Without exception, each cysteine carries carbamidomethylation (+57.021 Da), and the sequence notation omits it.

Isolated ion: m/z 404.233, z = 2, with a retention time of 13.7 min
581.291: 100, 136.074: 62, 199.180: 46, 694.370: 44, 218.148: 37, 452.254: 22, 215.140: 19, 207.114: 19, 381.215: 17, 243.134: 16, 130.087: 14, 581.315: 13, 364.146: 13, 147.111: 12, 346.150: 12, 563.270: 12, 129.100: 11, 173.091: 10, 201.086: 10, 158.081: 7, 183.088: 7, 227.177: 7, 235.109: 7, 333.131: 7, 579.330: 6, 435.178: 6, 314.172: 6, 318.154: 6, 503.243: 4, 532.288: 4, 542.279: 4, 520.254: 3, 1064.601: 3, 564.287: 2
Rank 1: IIEAYAK
Estimated probability: 0.99
Formula: C38H62N8O11
Calculated mass: 806.4538 Da
Share of listed intensity explained: 85%
Bonds covered: 6 of 6
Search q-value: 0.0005
Neutral mass: 806.451 Da
Residues whose order the peaks leave open: none
Peak identities: 581.291 y5, 136.074 immonium Y, 199.180 a2, 694.370 y6, 218.148 y2, 452.254 y4, 215.140 IE-CO internal, 207.114 AY-CO internal, 381.215 y3, 243.134 IE internal, 130.087 y1-NH3, 364.146 EAY internal, 147.111 y1, 563.270 y5-H2O, 129.100 y1-H2O, 173.091 EA-CO internal, 201.086 EA internal, 227.177 b2, 235.109 AY internal, 314.172 IEA internal, 564.287 y5-NH3

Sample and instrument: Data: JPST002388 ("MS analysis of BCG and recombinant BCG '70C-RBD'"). Experimental condition: organism: Mycobacterium bovis BCG; medium: Sauton medium; extract: SDS-PAGE gel band, in-gel trypsin digest. Protease used: trypsin. The experiment used TripleTOF 5600 as its mass spectrometer.